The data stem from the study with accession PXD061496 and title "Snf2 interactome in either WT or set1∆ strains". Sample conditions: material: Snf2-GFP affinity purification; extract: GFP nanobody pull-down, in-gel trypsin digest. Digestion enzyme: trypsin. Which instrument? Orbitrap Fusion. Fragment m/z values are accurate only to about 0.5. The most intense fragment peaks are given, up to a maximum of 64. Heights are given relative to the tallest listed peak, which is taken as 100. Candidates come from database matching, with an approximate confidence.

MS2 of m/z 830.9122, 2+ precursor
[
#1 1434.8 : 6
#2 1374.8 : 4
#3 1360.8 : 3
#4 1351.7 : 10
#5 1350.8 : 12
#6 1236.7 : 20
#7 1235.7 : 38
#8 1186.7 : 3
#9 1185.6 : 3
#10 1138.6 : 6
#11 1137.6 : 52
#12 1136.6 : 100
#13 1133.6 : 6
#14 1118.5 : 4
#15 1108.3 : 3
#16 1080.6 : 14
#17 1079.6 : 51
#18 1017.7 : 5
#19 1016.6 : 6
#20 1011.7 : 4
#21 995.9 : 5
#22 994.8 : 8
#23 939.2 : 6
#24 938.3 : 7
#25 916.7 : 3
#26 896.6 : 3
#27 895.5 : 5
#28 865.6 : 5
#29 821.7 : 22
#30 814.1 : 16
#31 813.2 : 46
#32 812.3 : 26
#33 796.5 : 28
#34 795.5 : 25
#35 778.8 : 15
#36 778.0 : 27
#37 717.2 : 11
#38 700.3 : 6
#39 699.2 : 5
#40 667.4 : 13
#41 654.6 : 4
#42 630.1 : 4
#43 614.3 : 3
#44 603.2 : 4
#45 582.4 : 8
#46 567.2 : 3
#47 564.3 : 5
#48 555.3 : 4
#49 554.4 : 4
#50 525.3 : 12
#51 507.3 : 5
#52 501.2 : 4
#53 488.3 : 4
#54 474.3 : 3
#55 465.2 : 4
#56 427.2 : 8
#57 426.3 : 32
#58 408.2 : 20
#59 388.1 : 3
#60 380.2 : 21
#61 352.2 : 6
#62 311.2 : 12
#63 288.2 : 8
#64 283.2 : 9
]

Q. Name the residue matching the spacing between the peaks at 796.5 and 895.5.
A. That is a gap of 99.0, so it matches valine (V) (residue mass 99.1).

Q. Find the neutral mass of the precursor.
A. Take the m/z, subtract 1.00728, multiply what remains by 2, and you get 1659.810 Da.

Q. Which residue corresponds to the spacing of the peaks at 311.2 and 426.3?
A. The gap is 115.1, which matches aspartate (D), residue mass 115.0.

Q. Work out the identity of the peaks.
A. 288.2 (y2), 667.4 (y5), 796.5 (y6), 895.5 (y7), 1079.6 (y9), 1136.6 (y10), 1235.7 (y11), 1350.8 (y12), 311.2 (b4), 426.3 (b5), 525.3 (b6), 582.4 (b7), 865.6 (b10), 1118.5 (y10-H2O), 408.2 (b5-H2O), 507.3 (b6-H2O), 564.3 (b7-H2O), 283.2 (a4), 554.4 (a7), 427.2 (b5 isotope), 896.6 (y7 isotope), 1080.6 (y9 isotope), 1137.6 (y10 isotope), 1236.7 (y11 isotope), 1351.7 (y12 isotope)

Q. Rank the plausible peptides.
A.
1. PGGVDVGPSVESYELR, 99%

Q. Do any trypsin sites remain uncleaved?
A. None.

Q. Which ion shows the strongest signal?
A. The identity of the m/z 1136.6 peak is y10: the last 10 residues (GPSVESYELR), charge 1+.

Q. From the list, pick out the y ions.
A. y2, y5, y6, y7, y9, y10, y11 and y12.